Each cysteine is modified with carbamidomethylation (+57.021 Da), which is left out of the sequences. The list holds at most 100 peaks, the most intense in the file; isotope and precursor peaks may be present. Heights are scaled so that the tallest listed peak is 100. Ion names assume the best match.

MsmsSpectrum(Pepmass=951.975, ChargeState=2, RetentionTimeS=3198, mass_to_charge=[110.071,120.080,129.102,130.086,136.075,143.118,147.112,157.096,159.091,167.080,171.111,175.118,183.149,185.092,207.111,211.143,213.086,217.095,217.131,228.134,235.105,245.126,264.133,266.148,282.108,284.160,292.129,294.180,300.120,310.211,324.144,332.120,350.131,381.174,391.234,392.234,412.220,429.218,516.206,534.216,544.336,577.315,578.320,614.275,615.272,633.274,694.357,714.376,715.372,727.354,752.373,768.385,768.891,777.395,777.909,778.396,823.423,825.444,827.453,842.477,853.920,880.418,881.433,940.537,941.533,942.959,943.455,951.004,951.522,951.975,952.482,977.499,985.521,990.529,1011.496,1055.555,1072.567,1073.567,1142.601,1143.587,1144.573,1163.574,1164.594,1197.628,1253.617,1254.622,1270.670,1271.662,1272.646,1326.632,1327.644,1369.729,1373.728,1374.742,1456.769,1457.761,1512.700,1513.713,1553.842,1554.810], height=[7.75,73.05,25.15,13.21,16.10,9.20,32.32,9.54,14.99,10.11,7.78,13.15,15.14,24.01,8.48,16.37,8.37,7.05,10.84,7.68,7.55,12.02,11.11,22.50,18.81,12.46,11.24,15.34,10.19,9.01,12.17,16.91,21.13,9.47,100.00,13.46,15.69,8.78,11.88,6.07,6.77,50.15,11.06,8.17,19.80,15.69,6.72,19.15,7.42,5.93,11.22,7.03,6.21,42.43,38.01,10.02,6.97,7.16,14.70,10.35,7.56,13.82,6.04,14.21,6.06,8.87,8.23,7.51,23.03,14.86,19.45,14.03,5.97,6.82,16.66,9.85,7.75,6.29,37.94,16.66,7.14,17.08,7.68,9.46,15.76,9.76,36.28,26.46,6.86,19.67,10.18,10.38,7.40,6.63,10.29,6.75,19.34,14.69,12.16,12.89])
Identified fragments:
y1: 147.112
y2: 294.180
y3: 391.234
y4: 577.315
y5: 714.376
y6: 827.453
y7: 940.537
y8: 1055.555
y9: 1142.601
y10: 1270.670
y11: 1369.729
y12: 1456.769
y13: 1553.842
y13(2+): 777.395
b2: 235.105
b3: 350.131
b5: 534.216
b6: 633.274
b12: 1326.632
b13: 1512.700
y1-H2O: 129.102
y1-NH3: 130.086
y10-NH3: 1253.617
b2-H2O: 217.095
b3-H2O: 332.120
b5-H2O: 516.206
b6-H2O: 615.272
a2: 207.111
parent-H2O(2+): 942.959
parent(2+): 951.975
PS-CO internal: 157.096
PS-H2O internal: 167.080
PS internal: 185.092
DP internal: 213.086
PF-CO internal: 217.131
VQ internal: 228.134
PF internal: 245.126
PSV-H2O internal: 266.148
SDP-H2O internal: 282.108
PSV internal: 284.160
SDP internal: 300.120
HW internal: 324.144
PSVQ internal: 412.220
PSVQSD internal: 614.275
imm(H): 110.071
imm(F): 120.080
imm(W): 159.091
y3 isotope: 392.234
y4 isotope: 578.320
y7 isotope: 941.533
parent-H2O(2+) isotope: 943.455
parent(2+) isotope: 952.482
y10-NH3 isotope: 1254.622
b12 isotope: 1327.644
y12 isotope: 1457.761
b13 isotope: 1513.713
Leading candidate: FSDPSVQSDILHWPFK
Confidence: 0.99
Formula: C90H127N21O25; Calculated mass: 1901.9312 Da; Cleavages seen: 14 of 15; Observed mass: 1901.935 Da; Order not fixed by the main ion series: F1-S2

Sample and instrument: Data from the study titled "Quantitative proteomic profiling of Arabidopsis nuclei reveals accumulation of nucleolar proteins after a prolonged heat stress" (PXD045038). Taxon: Arabidopsis thaliana. Experimental condition: strain: Col-0; material: seedling nuclei; time: 15-day-old seedlings; medium: MS medium with 1% sucrose; extract: nuclear protein extract. Digestion enzyme: trypsin. These spectra were measured on Q Exactive Plus.